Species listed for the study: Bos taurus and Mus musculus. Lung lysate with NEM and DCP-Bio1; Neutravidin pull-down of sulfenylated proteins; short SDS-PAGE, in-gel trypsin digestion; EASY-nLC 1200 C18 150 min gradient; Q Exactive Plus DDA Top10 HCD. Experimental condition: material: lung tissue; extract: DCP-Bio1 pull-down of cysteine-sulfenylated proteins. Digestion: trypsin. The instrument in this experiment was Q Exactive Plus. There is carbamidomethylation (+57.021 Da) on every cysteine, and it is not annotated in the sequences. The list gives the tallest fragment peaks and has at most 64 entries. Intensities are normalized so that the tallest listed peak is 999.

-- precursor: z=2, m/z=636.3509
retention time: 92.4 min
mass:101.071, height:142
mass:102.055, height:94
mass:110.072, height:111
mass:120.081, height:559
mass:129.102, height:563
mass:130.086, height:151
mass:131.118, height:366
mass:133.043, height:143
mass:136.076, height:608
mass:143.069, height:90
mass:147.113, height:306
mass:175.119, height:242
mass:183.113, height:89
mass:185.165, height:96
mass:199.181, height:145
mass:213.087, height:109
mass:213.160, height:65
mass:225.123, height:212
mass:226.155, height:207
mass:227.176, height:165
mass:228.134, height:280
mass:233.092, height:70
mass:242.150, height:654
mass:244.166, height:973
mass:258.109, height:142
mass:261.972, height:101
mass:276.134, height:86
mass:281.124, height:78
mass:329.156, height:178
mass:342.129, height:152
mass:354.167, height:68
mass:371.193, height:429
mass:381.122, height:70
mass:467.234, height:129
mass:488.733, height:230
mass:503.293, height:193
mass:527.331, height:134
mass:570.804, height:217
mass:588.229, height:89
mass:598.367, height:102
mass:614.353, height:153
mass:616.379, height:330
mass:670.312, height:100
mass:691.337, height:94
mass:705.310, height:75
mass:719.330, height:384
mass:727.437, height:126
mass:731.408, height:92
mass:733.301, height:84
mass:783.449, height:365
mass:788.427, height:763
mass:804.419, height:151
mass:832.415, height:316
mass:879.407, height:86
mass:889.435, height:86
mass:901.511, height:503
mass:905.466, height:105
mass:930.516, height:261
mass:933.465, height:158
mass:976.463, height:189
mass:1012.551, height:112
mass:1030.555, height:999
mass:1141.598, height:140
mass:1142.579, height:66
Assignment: IQELGDITNLR
ID confidence: secure
Formula: C54H94N16O19
Monoisotopic mass: 1270.6881 Da
Mass error: -0.7 ppm
Intensity explained: 35%
Backbone bonds with an ion: 7 of 10
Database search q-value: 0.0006
Measured neutral mass: 1270.687 Da
Ions assigned:
immonium Q	101.071
immonium E	102.055
y1	175.119
b2-NH3	225.123
b2	242.150
b3-NH3	354.167
b3	371.193
y4	503.293
y10-H2O++	570.804
y5-H2O	598.367
y5	616.379
y6	731.408
y7	788.427
y8	901.511
y9-H2O	1012.551
y9	1030.555